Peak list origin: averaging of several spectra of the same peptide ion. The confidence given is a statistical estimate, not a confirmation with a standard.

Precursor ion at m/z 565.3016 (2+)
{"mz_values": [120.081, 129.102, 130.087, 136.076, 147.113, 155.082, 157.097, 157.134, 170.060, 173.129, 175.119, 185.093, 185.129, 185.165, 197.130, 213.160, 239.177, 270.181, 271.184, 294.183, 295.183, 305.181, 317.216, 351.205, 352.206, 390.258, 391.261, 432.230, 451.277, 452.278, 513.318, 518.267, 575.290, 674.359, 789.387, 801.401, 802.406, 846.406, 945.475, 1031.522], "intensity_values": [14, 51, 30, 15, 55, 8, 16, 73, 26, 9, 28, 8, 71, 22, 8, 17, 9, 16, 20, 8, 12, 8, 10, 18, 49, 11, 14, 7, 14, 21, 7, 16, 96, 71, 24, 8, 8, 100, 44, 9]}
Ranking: {"ALVGDVGGTNAR": "very high"}
Chemical formula: C46H80N16O17
Bond coverage: 7 of 11
Order not fixed by the main ion series: A1-L2, G8-A11
Peak annotations: 175.119 is y(1), 518.267 is y(5), 575.290 is y(6), 674.359 is y(7), 789.387 is y(8), 846.406 is y(9), 945.475 is y(10), 185.129 is b(2), 157.134 is a(2), 129.102 is int VG-CO, 157.097 is int VG, 185.165 is int LV-CO, 213.160 is int LV, 270.181 is int LVG

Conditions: The sample derives from Escherichia coli. Fragmentation mode: HCD.